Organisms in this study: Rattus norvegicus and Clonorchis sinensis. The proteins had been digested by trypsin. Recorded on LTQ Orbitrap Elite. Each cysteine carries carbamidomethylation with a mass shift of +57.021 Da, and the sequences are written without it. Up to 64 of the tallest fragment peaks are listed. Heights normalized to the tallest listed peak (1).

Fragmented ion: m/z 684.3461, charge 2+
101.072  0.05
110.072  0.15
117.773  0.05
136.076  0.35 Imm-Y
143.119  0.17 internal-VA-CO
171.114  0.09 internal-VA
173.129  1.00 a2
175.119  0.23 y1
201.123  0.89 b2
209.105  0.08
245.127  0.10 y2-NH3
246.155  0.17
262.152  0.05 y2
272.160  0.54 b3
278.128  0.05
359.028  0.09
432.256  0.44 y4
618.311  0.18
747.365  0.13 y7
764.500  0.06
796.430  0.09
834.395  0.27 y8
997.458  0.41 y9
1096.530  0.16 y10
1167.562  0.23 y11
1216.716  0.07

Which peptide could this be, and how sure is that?
* TVAVYSEADAVSR (very high, 99%)

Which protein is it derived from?
Propionyl-CoA carboxylase alpha chain (CLF_112356, G7YW97, Clonorchis sinensis), residues 90 to 102 (other genes whose proteins hold it: 1).